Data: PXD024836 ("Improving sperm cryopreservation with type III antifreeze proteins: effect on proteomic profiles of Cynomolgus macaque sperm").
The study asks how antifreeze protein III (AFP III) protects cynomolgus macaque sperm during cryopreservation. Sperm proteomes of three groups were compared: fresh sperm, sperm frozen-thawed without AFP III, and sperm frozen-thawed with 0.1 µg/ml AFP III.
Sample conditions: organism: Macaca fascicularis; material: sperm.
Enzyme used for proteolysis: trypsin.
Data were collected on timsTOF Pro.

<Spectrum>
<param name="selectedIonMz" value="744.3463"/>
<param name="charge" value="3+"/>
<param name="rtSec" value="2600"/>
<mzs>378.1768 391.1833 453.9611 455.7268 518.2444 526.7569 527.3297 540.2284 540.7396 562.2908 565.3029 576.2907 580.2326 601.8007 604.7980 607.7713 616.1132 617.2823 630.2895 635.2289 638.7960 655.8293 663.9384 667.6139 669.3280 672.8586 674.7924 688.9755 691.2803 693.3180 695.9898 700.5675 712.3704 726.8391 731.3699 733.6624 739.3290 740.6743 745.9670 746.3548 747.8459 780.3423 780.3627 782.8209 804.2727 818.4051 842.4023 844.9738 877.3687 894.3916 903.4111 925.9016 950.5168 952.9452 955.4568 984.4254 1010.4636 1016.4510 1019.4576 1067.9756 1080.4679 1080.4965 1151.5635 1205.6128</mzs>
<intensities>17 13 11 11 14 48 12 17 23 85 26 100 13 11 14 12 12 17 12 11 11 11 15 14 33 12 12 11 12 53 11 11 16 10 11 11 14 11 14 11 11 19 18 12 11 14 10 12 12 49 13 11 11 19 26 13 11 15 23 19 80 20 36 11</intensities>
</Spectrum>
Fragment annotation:
- 378.1768: y(3) +C(+57.02)AK
- 580.2326: y(5) +SD
- 693.3180: y(6) +I
- 780.3423: y(7) +S
- 894.3916: y(8) +N
- 1080.4679: y(9) +W
- 540.7396: y(9)++
- 638.7960: y(11)++ +PV
- 565.3029: b(5)
- 712.3704: b(6) +F
- 955.4568: b(8) +EN
- 526.7569: b(9)++ +P
- 1151.5635: b(10) +V
- 576.2907: b(10)++
- 669.3280: b(11)++ +W
- 877.3687: y(8)-NH3
- 630.2895: y(11)-NH3++
- 518.2444: b(9)-NH3++
Candidate: KGELHFENPVWNSISDC(+57.02)AK, 99%
Calculated mass: 2230.0477 Da
Intensity explained: 47%
Bonds covered: 10 of 18
Measured neutral mass: 2230.017 Da